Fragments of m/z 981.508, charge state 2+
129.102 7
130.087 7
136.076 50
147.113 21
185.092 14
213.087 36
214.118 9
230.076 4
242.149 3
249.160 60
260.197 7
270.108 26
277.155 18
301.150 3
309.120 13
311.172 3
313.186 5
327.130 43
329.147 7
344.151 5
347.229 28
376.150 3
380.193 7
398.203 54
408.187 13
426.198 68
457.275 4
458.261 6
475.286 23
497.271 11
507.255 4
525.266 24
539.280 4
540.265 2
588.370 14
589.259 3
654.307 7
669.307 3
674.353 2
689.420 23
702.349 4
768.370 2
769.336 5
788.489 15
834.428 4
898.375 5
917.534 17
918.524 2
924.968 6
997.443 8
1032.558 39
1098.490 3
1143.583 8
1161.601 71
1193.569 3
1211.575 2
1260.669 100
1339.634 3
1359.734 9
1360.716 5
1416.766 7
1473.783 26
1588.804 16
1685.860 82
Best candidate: LYPN(deam)GGVVEDEVTLQSIK
Chance of being right: 0.99
Elemental formula: C87H140N20O31 | Bond coverage: 17 of 17 | From protein: DNA-directed RNA polymerase subunit beta (rpoB, P37870) | Protein positions: 331-348 | Neutral mass: 1961.001 Da
Peak identities:
129.102 7 y1-H2O
130.087 7 y1-NH3
136.076 50 Y immonium
147.113 21 y1
185.092 14 int(PN(deam)-CO)
213.087 36 int(PN(deam))
214.118 9 int(GGV)
230.076 4 int(N(deam)GG)
242.149 3 int(LQ)
249.160 60 a2
260.197 7 y2
270.108 26 int(PN(deam)G)
277.155 18 b2
301.150 3 ?
309.120 13 ?
311.172 3 ?
313.186 5 int(GGVV)
327.130 43 int(PN(deam)GG)
329.147 7 int(N(deam)GGV)
344.151 5 ?
347.229 28 y3
376.150 3 int(YPN(deam))
380.193 7 ?
398.203 54 ?
408.187 13 ?
426.198 68 int(PN(deam)GGV)
457.275 4 y4-H2O
458.261 6 y4-NH3
475.286 23 y4
497.271 11 ?
507.255 4 ?
525.266 24 int(PN(deam)GGVV)
539.280 4 ?
540.265 2 ?
588.370 14 y5
589.259 3 ?
654.307 7 ?
669.307 3 ?
674.353 2 a7
689.420 23 y6
702.349 4 b7
768.370 2 ?
769.336 5 ?
788.489 15 y7
834.428 4 y16-H2O^2
898.375 5 ?
917.534 17 y8
918.524 2 ?
924.968 6 y17^2
997.443 8 ?
1032.558 39 y9
1098.490 3 ?
1143.583 8 y10-H2O
1161.601 71 y10
1193.569 3 ?
1211.575 2 ?
1260.669 100 y11
1339.634 3 ?
1359.734 9 y12
1360.716 5 ?
1416.766 7 y13
1473.783 26 y14
1588.804 16 y15
1685.860 82 y16

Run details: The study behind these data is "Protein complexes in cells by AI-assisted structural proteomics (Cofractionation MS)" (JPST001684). Species of origin: Bacillus subtilis subsp. subtilis str. 168. Sample conditions: strain: 168. Enzyme used for proteolysis: trypsin. Which instrument? Q Exactive.